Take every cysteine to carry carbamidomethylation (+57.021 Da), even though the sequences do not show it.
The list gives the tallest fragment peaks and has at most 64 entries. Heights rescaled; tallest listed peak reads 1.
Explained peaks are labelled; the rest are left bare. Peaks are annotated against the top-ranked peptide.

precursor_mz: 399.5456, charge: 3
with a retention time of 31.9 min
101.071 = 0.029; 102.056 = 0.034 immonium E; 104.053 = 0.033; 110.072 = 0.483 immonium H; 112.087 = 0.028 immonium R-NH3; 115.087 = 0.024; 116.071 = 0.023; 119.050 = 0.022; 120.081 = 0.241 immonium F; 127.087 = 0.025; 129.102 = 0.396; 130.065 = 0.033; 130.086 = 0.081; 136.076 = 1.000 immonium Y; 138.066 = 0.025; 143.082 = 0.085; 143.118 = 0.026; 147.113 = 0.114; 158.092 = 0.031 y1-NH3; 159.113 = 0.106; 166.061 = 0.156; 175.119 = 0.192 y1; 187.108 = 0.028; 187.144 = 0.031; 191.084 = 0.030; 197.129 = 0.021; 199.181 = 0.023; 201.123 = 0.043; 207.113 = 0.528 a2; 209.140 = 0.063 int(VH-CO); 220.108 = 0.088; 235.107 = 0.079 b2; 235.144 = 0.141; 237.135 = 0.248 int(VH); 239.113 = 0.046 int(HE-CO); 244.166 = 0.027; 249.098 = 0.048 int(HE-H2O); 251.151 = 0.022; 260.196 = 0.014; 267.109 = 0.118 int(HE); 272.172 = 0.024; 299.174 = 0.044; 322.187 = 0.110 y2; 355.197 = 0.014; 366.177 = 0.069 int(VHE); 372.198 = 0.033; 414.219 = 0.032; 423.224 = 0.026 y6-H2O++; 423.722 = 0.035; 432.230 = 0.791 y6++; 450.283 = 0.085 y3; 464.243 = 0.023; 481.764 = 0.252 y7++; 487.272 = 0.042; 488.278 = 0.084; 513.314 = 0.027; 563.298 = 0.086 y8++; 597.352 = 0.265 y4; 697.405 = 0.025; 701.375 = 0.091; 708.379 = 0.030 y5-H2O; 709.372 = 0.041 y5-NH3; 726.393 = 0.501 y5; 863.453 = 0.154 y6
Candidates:
1) AYVHEFKFR: 0.99
Calculated monoisotopic mass: 1195.6138 Da | Precursor mass error: +1.0 ppm | Intensity explained: 72% | Backbone bonds with an ion: 8 of 8 | Organism: Homo sapiens | Precursor neutral mass: 1195.615 Da

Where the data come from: The biological material was derived from Homo sapiens. Experimental condition: material: ejaculated spermatozoa. Proteolysis: trypsin. These are HCD spectra.